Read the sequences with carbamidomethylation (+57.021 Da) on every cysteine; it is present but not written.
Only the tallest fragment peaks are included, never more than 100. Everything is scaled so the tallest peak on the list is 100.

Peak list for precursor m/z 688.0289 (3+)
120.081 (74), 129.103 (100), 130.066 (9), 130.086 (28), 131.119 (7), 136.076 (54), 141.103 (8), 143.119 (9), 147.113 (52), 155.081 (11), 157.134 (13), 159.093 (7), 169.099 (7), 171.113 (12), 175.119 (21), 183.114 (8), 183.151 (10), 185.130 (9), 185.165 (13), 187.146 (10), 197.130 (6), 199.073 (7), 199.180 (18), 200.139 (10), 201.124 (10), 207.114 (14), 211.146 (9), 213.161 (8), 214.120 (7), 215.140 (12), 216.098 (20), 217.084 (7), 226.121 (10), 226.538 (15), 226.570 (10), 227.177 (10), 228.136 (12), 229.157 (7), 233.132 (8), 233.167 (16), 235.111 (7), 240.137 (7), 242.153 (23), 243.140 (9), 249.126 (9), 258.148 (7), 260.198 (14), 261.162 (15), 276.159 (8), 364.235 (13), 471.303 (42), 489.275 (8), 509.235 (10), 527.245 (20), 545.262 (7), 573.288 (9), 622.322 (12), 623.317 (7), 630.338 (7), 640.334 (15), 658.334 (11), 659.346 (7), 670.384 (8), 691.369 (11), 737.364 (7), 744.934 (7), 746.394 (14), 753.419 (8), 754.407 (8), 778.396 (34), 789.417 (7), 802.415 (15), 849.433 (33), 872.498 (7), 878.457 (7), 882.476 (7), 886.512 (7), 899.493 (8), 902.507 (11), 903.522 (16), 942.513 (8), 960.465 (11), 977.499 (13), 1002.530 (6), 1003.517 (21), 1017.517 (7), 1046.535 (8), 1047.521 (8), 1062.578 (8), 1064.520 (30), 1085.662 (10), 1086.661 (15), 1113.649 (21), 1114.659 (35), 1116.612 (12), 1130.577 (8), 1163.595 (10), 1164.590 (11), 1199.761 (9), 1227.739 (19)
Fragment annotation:
- 129.103: y1-H2O
- 130.066: y2-NH3^2+
- 130.086: y1-NH3
- 147.113: y1
- 199.073: b2-H2O
- 217.084: b2
- 258.148: y2-H2O
- 276.159: y2
- 489.275: y4
- 527.245: b5-H2O
- 545.262: b5
- 573.288: y5-NH3
- 640.334: b6-H2O
- 658.334: b6
- 691.369: y6
- 753.419: b7-H2O
- 754.407: b7-NH3
- 778.396: y7
- 849.433: y8
- 882.476: b8-NH3
- 899.493: b8
- 960.465: y9-NH3
- 977.499: y9
- 1046.535: y10-H2O
- 1047.521: y10-NH3
- 1064.520: y10
- 1163.595: y11
- 1164.590: y11 isotope
Top candidate: ESLNTILQVSQASTTNVEK (confidence 99%)
Monoisotopic mass: 2061.0590 Da; Precursor error: +2.9 ppm; Explained intensity: 34%; Cleavages seen: 12 of 18; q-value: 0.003; Taxon: Fervidobacterium pennivorans

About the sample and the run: Sample: Fervidobacterium pennivorans DSM 9078. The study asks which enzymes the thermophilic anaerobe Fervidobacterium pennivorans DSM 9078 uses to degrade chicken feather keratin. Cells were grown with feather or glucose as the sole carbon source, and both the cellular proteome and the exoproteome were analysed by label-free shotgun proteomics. Experimental condition: strain: DSM 9078; genome: CP003260. The sample was digested using trypsin. Mass spectrometer used: Orbitrap Exploris 480.